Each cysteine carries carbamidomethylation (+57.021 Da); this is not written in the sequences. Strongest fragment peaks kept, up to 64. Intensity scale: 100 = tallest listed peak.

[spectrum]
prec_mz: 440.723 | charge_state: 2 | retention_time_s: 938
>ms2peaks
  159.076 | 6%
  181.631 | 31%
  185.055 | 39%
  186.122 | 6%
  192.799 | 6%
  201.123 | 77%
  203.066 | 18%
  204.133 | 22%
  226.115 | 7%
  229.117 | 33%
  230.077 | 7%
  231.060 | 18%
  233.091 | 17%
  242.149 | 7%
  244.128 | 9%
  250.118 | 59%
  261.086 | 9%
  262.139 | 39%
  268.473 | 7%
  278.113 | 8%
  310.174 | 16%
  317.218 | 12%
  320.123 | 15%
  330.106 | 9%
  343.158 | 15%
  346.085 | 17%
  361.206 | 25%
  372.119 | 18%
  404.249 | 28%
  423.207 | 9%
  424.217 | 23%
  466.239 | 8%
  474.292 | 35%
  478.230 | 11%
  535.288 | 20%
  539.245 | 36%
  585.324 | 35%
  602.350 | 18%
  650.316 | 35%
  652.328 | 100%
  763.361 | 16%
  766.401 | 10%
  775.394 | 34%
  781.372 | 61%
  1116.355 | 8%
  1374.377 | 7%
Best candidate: VEIDNYK
Assignment confidence: high, 99%
Modified residues: none | Elemental formula: C39H61N9O14 | Matched intensity: 36% | Cleavages seen: 5 of 6 | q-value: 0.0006 | Measured neutral mass: 879.431 Da
Peak annotations: 652.328 (y5), 201.123 (a2), 781.372 (y6), 539.245 (y4), 229.117 (b2), 424.217 (y3), 763.361 (y6-H2O), 310.174 (y2), 343.158 (int IDN)
Likely interfering peptide: DDDMSLGK, charge 2, m/z 440.69; its peaks: 204.133 (y2), 231.060 (b2), 317.218 (y3), 346.085 (b3), 404.249 (y4), 535.288 (y5), 650.316 (y6)

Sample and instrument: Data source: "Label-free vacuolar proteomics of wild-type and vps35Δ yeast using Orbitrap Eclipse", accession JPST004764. In terms of species, the sample is from Saccharomyces cerevisiae. Recorded for this sample: strain: BY4741; material: isolated vacuoles; genotype: vps35 deletion; time: stationary phase. enzyme=trypsin. MS2 spectra: HCD, acquired on Orbitrap Eclipse.